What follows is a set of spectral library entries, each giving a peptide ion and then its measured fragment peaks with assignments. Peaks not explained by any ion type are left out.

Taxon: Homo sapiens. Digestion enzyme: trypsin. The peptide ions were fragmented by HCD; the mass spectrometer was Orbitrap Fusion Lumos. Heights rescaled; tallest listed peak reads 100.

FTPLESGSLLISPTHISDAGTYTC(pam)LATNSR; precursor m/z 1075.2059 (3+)
183.1491 61 internal PL-CO
211.1441 52 internal PL
221.1287 37 a2
249.1238 18 b2
262.1515 9 y2
312.1928 10 internal TPL
328.1665 9 b3-H2O
340.1877 57 internal PLE
427.2202 18 internal PLES
477.2426 19 y4
536.2838 16 internal PTHIS
548.2812 19 y5
661.3596 12 y6
835.4117 21 y7
890.9200 10 y16(2+)
914.4609 8 b9-H2O
936.4590 31 y8
981.4634 8 y18-NH3(2+)
989.9705 43 y18(2+)
992.4986 33 y28(3+)
1033.4861 60 y19(2+)
1090.0287 40 y20(2+)
1099.5208 26 y9
1146.5684 46 y21(2+)
1200.5793 17 y10
1203.1093 18 y22(2+)
1246.6349 17 y23(2+)
1257.5938 48 y11
1275.1364 33 y24(2+)
1318.6555 65 y25(2+)
1328.6288 50 y12
1383.1752 55 y26(2+)
1439.7180 25 y27(2+)
1443.6564 27 y13
1488.2455 56 y28(2+)
1530.6868 100 y14
1643.7695 36 y15
1978.9250 28 y18
Confidence: fairly confident, 90%

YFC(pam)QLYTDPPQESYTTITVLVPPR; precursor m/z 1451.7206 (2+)
175.1189 8 y1
283.1446 5 a2
303.1125 15 internal C(pam)Q
311.1390 4 b2
352.2004 3 y3-NH3
369.2251 66 y3
416.1972 9 internal C(pam)QL
452.2145 3 internal PPQE
468.2928 7 y4
485.1871 8 b3
581.3802 10 y5
613.2465 7 b4
680.4427 4 y6
698.3342 4 a5
709.3036 3 b5-NH3
726.3318 9 b5
781.5005 7 y7
894.5857 4 y8
899.4984 7 y16(2+)
995.6080 3 y9
1087.4545 5 b8-H2O
1096.6766 4 y10
1346.7817 4 y12
1586.8293 4 y14-NH3
1700.9098 9 y15
1797.9796 48 y16
1798.9796 100 y16 isotope
1913.0100 4 y17
Confidence: fairly confident, 90%